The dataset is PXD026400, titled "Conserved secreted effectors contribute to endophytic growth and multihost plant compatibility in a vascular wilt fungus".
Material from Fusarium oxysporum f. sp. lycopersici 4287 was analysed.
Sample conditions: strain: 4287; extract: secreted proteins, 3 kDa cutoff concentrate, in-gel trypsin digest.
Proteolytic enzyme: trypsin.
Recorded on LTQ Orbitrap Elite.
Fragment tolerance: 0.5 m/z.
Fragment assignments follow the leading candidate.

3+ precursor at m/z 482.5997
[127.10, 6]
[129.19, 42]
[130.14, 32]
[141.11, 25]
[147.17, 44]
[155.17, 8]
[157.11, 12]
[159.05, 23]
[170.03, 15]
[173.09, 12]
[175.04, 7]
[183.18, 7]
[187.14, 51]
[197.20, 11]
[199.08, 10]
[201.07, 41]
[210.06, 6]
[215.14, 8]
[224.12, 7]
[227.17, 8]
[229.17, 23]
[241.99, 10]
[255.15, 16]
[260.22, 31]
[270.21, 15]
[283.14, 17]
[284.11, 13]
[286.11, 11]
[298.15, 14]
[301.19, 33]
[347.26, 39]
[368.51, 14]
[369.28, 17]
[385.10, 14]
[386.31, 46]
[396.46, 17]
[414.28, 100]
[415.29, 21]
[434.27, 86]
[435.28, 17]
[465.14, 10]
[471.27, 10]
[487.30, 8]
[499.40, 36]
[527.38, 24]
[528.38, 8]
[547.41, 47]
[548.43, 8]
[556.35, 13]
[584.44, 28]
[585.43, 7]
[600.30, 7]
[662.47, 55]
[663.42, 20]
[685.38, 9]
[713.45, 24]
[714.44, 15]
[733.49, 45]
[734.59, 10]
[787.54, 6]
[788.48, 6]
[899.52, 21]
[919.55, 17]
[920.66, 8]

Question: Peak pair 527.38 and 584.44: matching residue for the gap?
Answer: Delta = 57.06; match: glycine (G) (residue mass 57.02).

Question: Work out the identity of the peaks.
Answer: y1-H2O (129.19); y1 (147.17); y2 (260.22); b3-H2O (283.14); b3 (301.19); y3 (347.26); a4 (386.31); b4 (414.28); b4 M+1 (415.29); y4 (434.27); y4 M+1 (435.28); a5 (499.40); b5 (527.38); b5 M+1 (528.38); y5 (547.41); y5 M+1 (548.43); b6 (584.44); b6 M+1 (585.43); y6 (662.47); y6 M+1 (663.42); b7 (713.45); y7 (733.49); y7 M+1 (734.59); b9 (899.52); y9 (919.55); y9 M+1 (920.66)

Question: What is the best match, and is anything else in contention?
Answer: KGDIIGEADISSLK
ID confidence: 99%
Lower-ranked matches: nothing close

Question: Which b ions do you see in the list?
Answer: b3, b4, b5, b6, b7 and b9.

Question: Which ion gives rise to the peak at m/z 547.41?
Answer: m/z 547.41 is y5: the last 5 residues (ISSLK), charge 1+.

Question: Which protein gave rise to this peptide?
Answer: Catalase-peroxidase (FOXG_17180, A0A0J9WCD4), residues 292 to 305; the same sequence is also encoded elsewhere (other genes: 1).